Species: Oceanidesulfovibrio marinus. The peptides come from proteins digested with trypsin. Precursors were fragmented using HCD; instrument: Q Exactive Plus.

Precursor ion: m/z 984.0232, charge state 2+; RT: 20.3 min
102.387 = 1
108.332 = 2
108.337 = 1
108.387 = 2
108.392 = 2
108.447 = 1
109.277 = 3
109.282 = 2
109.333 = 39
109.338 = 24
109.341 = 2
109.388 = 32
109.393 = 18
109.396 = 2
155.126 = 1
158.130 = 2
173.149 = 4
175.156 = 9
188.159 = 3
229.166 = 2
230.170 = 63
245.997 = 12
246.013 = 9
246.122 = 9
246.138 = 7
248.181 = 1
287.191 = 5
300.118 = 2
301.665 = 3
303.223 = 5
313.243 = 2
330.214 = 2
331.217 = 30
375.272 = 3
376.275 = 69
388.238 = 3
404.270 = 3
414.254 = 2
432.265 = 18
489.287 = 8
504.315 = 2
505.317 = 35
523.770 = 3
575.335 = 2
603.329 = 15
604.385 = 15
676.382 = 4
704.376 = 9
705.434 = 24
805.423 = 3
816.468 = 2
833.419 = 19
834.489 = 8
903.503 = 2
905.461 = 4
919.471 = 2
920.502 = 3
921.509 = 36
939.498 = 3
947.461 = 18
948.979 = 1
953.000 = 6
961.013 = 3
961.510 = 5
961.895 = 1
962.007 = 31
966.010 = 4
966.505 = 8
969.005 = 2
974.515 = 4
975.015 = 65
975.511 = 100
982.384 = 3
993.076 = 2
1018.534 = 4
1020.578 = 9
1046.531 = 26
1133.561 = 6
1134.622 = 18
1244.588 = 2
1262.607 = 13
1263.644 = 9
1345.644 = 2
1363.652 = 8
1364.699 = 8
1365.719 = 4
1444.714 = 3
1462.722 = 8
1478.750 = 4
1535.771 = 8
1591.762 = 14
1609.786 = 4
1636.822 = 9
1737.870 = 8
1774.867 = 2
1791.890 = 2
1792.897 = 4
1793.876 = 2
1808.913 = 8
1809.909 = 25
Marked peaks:
376.28 y_1
505.32 y_2
604.39 y_3
705.43 y_4
921.51 y_6
1020.58 y_7
1134.62 y_8
1364.70 y_10
1478.75 y_11
1535.77 y_12
1636.82 y_13
331.22 b_1
432.27 b_2
489.29 b_3
603.33 b_4
704.38 b_5
833.42 b_6
947.46 b_7
1046.53 b_8
1133.56 b_9
1262.61 b_10
1363.65 b_11
1462.72 b_12
1591.76 b_13
816.47 y_5-H2O
903.50 y_6-H2O
414.25 b_2-H2O
1244.59 b_10-H2O
1345.64 b_11-H2O
1444.71 b_12-H2O
303.22 a_1
404.27 a_2
575.34 a_4
676.38 a_5
805.42 a_6
919.47 a_7
1018.53 a_8
975.02 p-H2O++
975.51 p-NH3++
230.17 whole tag
Candidates, best first:
#1 (tmt)-TTGNTENVSETVEK(tmt): 0.99
Modified residues: a TMT 6/10/11-plex tag on the N-terminus and a TMT 6/10/11-plex tag on K14
Monoisotopic mass: 1966.0261 Da
Precursor mass error: +2.9 ppm
Share of listed intensity explained: 65%
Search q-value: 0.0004
Protein's organism: Oceanidesulfovibrio marinus
Measured neutral mass: 1966.032 Da
Specificity: one end was not made by the enzyme
Order taken from the database: none